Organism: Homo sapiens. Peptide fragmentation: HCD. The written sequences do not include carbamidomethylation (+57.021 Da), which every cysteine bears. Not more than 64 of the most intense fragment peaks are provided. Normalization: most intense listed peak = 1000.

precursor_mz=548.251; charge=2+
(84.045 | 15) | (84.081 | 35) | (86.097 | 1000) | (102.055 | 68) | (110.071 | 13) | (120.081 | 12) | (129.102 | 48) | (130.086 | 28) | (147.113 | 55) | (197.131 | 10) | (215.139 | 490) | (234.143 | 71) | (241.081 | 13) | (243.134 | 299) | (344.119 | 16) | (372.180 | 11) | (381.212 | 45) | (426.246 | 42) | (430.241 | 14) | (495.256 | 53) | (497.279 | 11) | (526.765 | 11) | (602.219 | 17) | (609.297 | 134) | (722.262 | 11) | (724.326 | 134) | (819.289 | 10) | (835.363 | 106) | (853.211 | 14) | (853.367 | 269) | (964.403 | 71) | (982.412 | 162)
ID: IEEN[Deamidated]NNFSK - favoured, 75%; LEEN[Deamidated]NNFSK - outside chance, 20%
These differ only by I and L, which have the same mass.
Precursor neutral mass: 1094.487 Da
Ions assigned (best match): [(84.05, "imm(E-H2O)"), (84.08, "imm(K-NH3)"), (86.10, "imm(L/I)"), (102.06, "imm(E)"), (120.08, "imm(F)"), (129.10, "y1-H2O"), (130.09, "y1-NH3"), (147.11, "y1"), (215.14, "a2"), (234.14, "y2"), (243.13, "b2"), (344.12, "internal N[Deamidated]NN"), (372.18, "b3"), (381.21, "y3"), (495.26, "y4"), (609.30, "y5"), (724.33, "y6"), (835.36, "y7-H2O"), (853.37, "y7"), (964.40, "y8-H2O"), (982.41, "y8")]